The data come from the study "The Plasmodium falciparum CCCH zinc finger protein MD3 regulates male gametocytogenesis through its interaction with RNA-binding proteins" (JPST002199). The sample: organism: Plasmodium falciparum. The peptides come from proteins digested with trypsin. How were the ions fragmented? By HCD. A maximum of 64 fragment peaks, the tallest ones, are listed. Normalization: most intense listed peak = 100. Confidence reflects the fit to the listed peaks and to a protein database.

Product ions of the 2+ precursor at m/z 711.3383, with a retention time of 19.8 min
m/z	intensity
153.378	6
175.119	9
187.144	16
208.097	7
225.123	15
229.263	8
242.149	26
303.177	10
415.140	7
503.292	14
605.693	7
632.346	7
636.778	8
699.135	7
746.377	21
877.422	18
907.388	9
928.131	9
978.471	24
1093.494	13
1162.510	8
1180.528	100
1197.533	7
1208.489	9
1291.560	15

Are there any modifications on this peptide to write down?
No reportable modification.

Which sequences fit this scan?
1) IQSDTMNESIQR (confidence 0.99)

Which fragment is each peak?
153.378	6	unassigned
175.119	9	y1
187.144	16	unassigned
208.097	7	unassigned
225.123	15	b2-NH3
229.263	8	unassigned
242.149	26	b2
303.177	10	y2
415.140	7	unassigned
503.292	14	y4
605.693	7	unassigned
632.346	7	y5
636.778	8	unassigned
699.135	7	unassigned
746.377	21	y6
877.422	18	y7
907.388	9	unassigned
928.131	9	unassigned
978.471	24	y8
1093.494	13	y9
1162.510	8	y10-H2O
1180.528	100	y10
1197.533	7	unassigned
1208.489	9	unassigned
1291.560	15	y11-NH3